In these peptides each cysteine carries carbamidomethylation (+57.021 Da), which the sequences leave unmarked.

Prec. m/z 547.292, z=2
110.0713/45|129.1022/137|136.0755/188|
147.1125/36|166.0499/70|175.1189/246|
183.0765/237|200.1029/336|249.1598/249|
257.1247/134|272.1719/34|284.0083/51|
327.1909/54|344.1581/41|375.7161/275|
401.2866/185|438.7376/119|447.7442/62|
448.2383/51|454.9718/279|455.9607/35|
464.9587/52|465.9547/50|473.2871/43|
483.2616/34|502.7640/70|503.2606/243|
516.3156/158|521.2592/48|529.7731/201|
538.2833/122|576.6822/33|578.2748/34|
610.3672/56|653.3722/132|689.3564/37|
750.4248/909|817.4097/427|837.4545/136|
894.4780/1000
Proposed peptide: AQGSPHDIIR
ID confidence: very high
Modified residues: none | Formula: C46H76N16O15 | Backbone bonds with an ion: 7 of 9 | Protein's organism: Homo sapiens | Observed mass: 1092.569 Da | Stretches of unproven order: A1-Q2
Identified fragments: {"y(1) +R": 175.1189, "y(3) +II": 401.2866, "y(4) +D": 516.3156, "y(5) +H": 653.3722, "y(5)++": 327.1909, "y(6) +P": 750.4248, "y(6)++": 375.7161, "y(7) +S": 837.4545, "y(8) +G": 894.4780, "y(8)++": 447.7442, "b(2) +AQ": 200.1029, "b(3) +G": 257.1247, "b(4) +S": 344.1581, "y(8)-H2O++": 438.7376, "y(9)-H2O++": 502.7640, "y(9)-NH3++": 503.2606, "b(2)-NH3": 183.0765, "p-H2O++": 538.2833, "imm. H": 110.0713}

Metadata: Biological source: Homo sapiens. For these spectra the fragmentation method was HCD.